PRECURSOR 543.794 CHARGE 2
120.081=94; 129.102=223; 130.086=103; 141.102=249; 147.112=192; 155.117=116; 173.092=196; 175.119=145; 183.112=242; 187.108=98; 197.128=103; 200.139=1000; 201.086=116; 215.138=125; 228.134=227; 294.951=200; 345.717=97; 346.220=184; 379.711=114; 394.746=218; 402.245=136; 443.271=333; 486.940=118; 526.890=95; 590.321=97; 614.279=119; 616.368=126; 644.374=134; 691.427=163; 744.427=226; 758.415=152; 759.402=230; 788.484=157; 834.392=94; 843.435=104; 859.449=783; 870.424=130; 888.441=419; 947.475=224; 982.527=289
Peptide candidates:
#1 NLDQQELVK 85%
#2 none of these 15%
PTMs: none
Elemental formula: C46H79N13O17
Monoisotopic mass: 1085.5717 Da
Explained intensity: 35%
Backbone bonds with an ion: 4 of 8
Residues the ladder does not order: N1-L2, Q5-V8
Peak labels: a2+ = 200.14 | y7+ = 859.45 | b2+ = 228.13 | y6+ = 744.43 | y1-H2O+ = 129.10 | y1+ = 147.11 | y5+ = 616.37 | y1-NH3+ = 130.09

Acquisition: The sample comes from Homo sapiens. Fragmentation technique: HCD.